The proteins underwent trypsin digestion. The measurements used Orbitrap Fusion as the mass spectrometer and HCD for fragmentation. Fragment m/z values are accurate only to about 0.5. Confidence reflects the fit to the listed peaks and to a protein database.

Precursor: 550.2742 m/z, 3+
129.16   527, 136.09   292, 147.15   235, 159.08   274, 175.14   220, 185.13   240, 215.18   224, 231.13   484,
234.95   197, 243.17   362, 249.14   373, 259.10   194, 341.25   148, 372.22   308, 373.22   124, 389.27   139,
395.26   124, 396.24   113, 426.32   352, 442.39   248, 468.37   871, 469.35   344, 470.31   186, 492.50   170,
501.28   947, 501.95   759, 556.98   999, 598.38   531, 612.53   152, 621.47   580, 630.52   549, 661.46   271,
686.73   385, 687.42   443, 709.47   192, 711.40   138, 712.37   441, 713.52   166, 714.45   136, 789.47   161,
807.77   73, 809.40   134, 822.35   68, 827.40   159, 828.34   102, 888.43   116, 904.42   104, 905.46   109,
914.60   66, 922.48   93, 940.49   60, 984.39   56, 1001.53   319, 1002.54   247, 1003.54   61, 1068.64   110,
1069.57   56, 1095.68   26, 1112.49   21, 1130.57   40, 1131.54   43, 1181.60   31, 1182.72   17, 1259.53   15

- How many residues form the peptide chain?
  14 residues.

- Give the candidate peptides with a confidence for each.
  * EFLEEPDKLQEGSK | 0.99

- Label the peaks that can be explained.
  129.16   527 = y1-H2O, 136.09   292 = n/a, 147.15   235 = y1, 159.08   274 = n/a, 175.14   220 = n/a, 185.13   240 = n/a, 215.18   224 = n/a, 231.13   484 = n/a,
234.95   197 = n/a, 243.17   362 = n/a, 249.14   373 = a2, 259.10   194 = b2-H2O, 341.25   148 = n/a, 372.22   308 = b3-H2O, 373.22   124 = n/a, 389.27   139 = n/a,
395.26   124 = y7^2+, 396.24   113 = n/a, 426.32   352 = n/a, 442.39   248 = n/a, 468.37   871 = n/a, 469.35   344 = n/a, 470.31   186 = n/a, 492.50   170 = y9-H2O^2+,
501.28   947 = y9^2+, 501.95   759 = n/a, 556.98   999 = n/a, 598.38   531 = n/a, 612.53   152 = n/a, 621.47   580 = n/a, 630.52   549 = y11^2+, 661.46   271 = y6,
686.73   385 = y12^2+, 687.42   443 = n/a, 709.47   192 = n/a, 711.40   138 = n/a, 712.37   441 = n/a, 713.52   166 = n/a, 714.45   136 = n/a, 789.47   161 = y7,
807.77   73 = n/a, 809.40   134 = n/a, 822.35   68 = n/a, 827.40   159 = n/a, 828.34   102 = n/a, 888.43   116 = n/a, 904.42   104 = y8, 905.46   109 = n/a,
914.60   66 = n/a, 922.48   93 = n/a, 940.49   60 = n/a, 984.39   56 = y9-NH3, 1001.53   319 = y9, 1002.54   247 = y9 iso1, 1003.54   61 = n/a, 1068.64   110 = n/a,
1069.57   56 = n/a, 1095.68   26 = n/a, 1112.49   21 = y10-H2O, 1130.57   40 = y10, 1131.54   43 = n/a, 1181.60   31 = n/a, 1182.72   17 = n/a, 1259.53   15 = y11

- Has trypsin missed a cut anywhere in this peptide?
  1, after K8.

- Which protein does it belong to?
  ORC ubiquitin ligase 1 (Obi1, Q8K2Y0), residues 571 to 584.

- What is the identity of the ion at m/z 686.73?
  That peak, m/z 686.73, is y12^2+: the last 12 residues (LEEPDKLQEGSK), charge 2+.